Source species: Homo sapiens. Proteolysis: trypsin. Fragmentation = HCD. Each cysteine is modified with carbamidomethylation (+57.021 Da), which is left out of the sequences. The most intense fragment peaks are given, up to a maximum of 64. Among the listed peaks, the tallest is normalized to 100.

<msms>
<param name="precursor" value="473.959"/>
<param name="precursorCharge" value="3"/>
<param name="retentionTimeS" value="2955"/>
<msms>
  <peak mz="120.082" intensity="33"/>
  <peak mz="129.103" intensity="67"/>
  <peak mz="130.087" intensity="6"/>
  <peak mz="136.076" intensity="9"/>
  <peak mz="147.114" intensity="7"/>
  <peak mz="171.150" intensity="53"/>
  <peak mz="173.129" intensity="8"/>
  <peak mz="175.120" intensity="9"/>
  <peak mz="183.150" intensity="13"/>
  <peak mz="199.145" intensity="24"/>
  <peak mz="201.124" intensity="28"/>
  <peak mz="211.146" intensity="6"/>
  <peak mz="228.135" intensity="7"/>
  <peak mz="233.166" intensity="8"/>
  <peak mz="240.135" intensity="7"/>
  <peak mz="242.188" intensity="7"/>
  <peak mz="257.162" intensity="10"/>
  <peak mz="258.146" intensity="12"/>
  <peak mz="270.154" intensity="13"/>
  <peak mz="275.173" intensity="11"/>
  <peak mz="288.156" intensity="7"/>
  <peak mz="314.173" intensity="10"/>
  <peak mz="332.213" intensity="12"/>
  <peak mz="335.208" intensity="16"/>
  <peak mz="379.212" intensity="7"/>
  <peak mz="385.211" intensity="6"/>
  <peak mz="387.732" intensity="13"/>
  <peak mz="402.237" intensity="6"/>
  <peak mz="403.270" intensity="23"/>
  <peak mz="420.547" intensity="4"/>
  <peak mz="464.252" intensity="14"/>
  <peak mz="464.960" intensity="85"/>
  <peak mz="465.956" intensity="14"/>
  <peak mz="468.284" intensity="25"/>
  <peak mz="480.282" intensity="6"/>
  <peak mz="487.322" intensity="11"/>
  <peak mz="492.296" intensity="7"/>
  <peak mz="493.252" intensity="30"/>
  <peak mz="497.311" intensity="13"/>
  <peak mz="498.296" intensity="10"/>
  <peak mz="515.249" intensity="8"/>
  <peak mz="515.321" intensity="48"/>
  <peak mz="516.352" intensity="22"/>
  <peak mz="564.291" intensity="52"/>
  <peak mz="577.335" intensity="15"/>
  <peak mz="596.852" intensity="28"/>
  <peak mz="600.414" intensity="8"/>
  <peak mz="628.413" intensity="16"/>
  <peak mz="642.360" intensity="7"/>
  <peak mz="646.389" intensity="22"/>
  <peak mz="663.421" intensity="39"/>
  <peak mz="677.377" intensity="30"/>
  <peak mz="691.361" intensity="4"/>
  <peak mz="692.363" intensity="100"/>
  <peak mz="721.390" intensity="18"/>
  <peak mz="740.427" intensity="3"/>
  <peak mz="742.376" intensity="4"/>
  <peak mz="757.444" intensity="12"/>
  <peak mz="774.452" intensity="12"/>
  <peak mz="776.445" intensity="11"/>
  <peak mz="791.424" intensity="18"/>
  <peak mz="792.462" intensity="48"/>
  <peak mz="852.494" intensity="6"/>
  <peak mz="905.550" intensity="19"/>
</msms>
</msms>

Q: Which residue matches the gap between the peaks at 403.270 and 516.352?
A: Here the gap is 113.082, a match for leucine or isoleucine (L/I) with its residue mass of 113.084.

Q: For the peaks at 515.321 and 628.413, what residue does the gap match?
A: Measured gap 113.092 versus residue mass 113.084: a match to leucine or isoleucine (L/I).

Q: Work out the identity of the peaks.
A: imm(F) (120.082); y1-H2O (129.103); y1-NH3 (130.087); y1 (147.114); b2-NH3 (211.146); y2-H2O (257.162); y2-NH3 (258.146); y2 (275.173); internal-SSL (288.156); y5²⁺ (332.213); b4-NH3 (385.211); y6-H2O²⁺ (387.732); b4 (402.237); y3 (403.270); precursor-NH3³⁺ (468.284); a5 (487.322); b5-H2O (497.311); b5-NH3 (498.296); b5 (515.321); y4 (516.352); y10²⁺ (596.852); a6 (600.414); b6 (628.413); y11²⁺ (646.389); y5 (663.421); b7-NH3 (740.427); b7 (757.444); y6-H2O (774.452); y6 (792.462); y7 (905.550)

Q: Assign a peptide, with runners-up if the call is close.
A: KVSSLIEFLKQK
Conf.: 99%

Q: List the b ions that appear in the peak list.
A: b4, b5, b6 and b7.

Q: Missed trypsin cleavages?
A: 2, on the C-terminal side of K1 and K10.

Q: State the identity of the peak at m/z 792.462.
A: It is y6 at m/z 792.462: the last 6 residues (EFLKQK), charge 1+.